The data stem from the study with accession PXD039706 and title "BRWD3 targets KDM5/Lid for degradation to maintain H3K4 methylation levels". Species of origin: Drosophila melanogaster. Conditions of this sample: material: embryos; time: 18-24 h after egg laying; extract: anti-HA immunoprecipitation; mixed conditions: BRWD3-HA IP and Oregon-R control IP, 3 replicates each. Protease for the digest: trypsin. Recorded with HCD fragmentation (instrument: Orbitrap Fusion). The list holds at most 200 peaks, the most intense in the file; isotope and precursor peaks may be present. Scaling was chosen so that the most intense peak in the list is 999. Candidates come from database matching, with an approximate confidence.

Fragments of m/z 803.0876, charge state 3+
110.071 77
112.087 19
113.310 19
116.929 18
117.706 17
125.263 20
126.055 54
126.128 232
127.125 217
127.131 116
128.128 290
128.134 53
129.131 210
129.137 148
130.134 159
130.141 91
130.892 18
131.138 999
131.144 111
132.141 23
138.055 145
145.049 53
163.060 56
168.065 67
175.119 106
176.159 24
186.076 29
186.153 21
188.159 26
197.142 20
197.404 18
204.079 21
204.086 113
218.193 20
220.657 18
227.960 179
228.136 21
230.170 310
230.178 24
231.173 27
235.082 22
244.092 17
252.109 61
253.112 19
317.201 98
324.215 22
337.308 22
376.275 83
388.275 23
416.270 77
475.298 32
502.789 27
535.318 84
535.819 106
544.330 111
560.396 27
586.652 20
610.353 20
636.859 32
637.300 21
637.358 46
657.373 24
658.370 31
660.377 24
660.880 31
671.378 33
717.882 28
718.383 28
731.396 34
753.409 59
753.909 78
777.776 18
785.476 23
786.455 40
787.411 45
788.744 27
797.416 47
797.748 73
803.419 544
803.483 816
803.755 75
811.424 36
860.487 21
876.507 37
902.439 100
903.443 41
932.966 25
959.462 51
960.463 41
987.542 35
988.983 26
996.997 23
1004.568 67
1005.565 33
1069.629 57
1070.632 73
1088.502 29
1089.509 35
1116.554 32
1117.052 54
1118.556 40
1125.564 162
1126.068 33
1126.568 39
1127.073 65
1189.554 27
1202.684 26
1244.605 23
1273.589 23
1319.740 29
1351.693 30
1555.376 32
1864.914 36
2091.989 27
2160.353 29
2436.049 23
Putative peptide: [TMT6plex]-SVQNEDGETTIQTENK[TMT6plex]R
Assignment confidence: firm
Lower-ranked matches: none
Modifications: a TMT 6/10/11-plex tag on the N-terminus and a TMT 6/10/11-plex tag on K16 | Formula: C93[13C]8H169N27[15N]2O38 | Calculated mass: 2406.2392 Da | Mass error: +0.7 ppm | Share of listed intensity explained: 50% | Bonds covered: 12 of 16 | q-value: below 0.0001 | Organism: Drosophila melanogaster | Measured neutral mass: 2406.241 Da | Order not shown by the fragments: T10-I11, T13-K16
Fragment matches: 112.09 [imm R-NH3], 126.13 [reporter ion], 127.13 [reporter ion], 127.13 [reporter ion], 128.13 [reporter ion], 128.13 [reporter ion], 129.13 [reporter ion], 129.14 [reporter ion], 130.13 [reporter ion], 130.14 [reporter ion], 131.14 [reporter ion], 131.14 [reporter ion], 132.14 [reporter ion 13C], 175.12 [y1], 230.17 [intact tag], 231.17 [intact tag 13C], 317.20 [b1], 388.28 [a2], 416.27 [b2], 502.79 [y6 2+], 544.33 [b3], 658.37 [b4], 660.38 [y9 2+], 660.88 [y9 2+ 13C], 753.41 [y11 2+], 753.91 [y11 2+ 13C], 787.41 [b5], 797.42 [parent-NH3 3+], 797.75 [parent-NH3 3+ 13C], 876.51 [y5], 902.44 [b6], 903.44 [b6 13C], 959.46 [b7], 960.46 [b7 13C], 987.54 [y6-NH3], 1004.57 [y6], 1005.57 [y6 13C], 1088.50 [b8], 1089.51 [b8 13C], 1189.55 [b9], 1273.59 [b10-NH3], 1319.74 [y9]